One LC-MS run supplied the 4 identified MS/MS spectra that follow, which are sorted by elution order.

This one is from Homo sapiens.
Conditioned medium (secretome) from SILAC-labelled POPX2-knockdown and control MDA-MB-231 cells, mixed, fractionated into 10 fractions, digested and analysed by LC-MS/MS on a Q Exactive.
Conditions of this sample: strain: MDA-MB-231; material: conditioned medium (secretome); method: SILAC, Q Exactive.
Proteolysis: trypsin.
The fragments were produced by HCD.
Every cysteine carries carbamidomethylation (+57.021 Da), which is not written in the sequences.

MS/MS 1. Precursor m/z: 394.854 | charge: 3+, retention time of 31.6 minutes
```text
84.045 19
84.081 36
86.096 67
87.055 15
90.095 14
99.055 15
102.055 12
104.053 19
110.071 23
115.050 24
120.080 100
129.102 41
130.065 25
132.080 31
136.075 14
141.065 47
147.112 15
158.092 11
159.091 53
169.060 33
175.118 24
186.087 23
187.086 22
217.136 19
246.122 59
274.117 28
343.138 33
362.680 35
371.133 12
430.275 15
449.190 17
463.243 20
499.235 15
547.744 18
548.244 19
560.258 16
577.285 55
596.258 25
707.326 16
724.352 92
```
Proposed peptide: ANSWFNCRK
Est. probability: 0.99
Chemical formula: C51H75N17O14S
Monoisotopic mass: 1181.5400 Da
Matched intensity: 60%
Bonds covered: 5 of 8
Protein match: Interstitial collagenase (MMP1, P03956)
Peak annotations: 84.08 K-NH3 immonium, 87.06 N immonium, 120.08 F immonium, 129.10 y1-H2O, 147.11 y1, 158.09 a2, 159.09 W immonium, 169.06 b2-NH3, 186.09 b2, 246.12 int SW-CO, 274.12 int SW, 362.68 y5^2, 463.24 y3, 499.24 y7^2, 547.74 y8-NH3^2, 548.24 y8-NH3^2 iso1, 560.26 y4-NH3, 577.29 y4, 707.33 y5-NH3, 724.35 y5

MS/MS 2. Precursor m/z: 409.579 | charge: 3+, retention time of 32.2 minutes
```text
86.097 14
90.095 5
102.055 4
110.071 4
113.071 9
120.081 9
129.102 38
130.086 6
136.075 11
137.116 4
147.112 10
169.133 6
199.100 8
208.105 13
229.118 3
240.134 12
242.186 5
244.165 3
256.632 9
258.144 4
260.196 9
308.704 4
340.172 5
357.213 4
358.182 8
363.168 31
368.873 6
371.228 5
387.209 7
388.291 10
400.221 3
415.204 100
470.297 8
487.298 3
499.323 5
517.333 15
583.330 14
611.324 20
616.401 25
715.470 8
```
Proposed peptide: RNSGPVVEKLK
Est. probability: 0.99
Chemical formula: C53H95N17O16
Monoisotopic mass: 1225.7143 Da
Matched intensity: 80%
Bonds covered: 8 of 10
Protein match: Interstitial collagenase (MMP1, P03956)
Peak annotations: 86.10 L/I immonium, 102.06 E immonium, 129.10 y1-H2O, 130.09 y1-NH3, 147.11 y1, 199.10 b4-H2O^2, 208.11 b4^2, 229.12 int VE, 240.13 int EK-H2O, 242.19 y2-H2O, 256.63 b5^2, 258.14 int EK, 260.20 y2, 308.70 y5^2, 340.17 b3-H2O, 357.21 int VEK, 358.18 b3, 371.23 int EKL, 387.21 a4, 388.29 y3, 415.20 b4, 470.30 int VEKL, 499.32 y4-H2O, 517.33 y4, 583.33 a6, 611.32 b6, 616.40 y5, 715.47 y6

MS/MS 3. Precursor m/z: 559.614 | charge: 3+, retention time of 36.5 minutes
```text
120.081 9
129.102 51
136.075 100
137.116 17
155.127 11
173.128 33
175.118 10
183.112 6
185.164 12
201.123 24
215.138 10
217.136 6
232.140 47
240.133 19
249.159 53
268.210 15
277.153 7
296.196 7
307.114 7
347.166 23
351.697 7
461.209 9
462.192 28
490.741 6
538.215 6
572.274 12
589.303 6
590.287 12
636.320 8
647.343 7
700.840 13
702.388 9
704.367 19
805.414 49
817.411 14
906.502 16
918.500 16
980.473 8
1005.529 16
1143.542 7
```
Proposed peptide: YLEKYYN[Deamidated]LKNDGR
Est. probability: 0.95
Chemical formula: C76H113N19O24
Monoisotopic mass: 1675.8206 Da
Matched intensity: 46%
Bonds covered: 11 of 12
Protein match: Interstitial collagenase (MMP1, P03956)
Peak annotations: 136.08 Y immonium, 175.12 y1, 232.14 y2, 249.16 a2, 277.15 b2, 347.17 y3, 351.70 y6^2, 461.21 y4, 490.74 y8^2, 572.27 y9^2, 589.30 y5, 636.32 y10^2, 700.84 y11^2, 702.39 y6, 817.41 y7, 980.47 y8, 1143.54 y9

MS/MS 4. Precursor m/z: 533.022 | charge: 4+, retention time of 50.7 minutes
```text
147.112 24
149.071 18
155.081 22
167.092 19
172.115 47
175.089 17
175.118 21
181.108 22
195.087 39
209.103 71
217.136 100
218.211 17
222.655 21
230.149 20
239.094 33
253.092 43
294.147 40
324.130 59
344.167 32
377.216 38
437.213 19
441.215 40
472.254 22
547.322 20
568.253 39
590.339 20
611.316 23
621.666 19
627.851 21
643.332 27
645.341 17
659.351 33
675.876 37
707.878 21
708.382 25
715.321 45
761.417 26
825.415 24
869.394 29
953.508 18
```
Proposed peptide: MIAHDFPGIGHKVDAVFM[Oxidation]K
Est. probability: 0.99
Chemical formula: C97H149N25O25S2
Monoisotopic mass: 2128.0598 Da
Matched intensity: 59%
Bonds covered: 10 of 18
Protein match: Interstitial collagenase (MMP1, P03956)
Peak annotations: 147.11 y1, 217.14 a2, 230.15 y2-CH4SO, 294.15 y2, 324.13 int AHD, 377.22 y3-CH4SO, 437.21 int IAHD, 441.22 y3, 472.25 y13^3, 547.32 y5-CH4SO, 568.25 b5, 590.34 int PGIGHK, 611.32 y5, 659.35 y12^2, 675.88 y13-CH4SO^2, 707.88 y13^2, 708.38 y13^2 iso1, 715.32 b6, 761.42 y7-CH4SO, 825.42 y7, 869.39 b8, 953.51 y8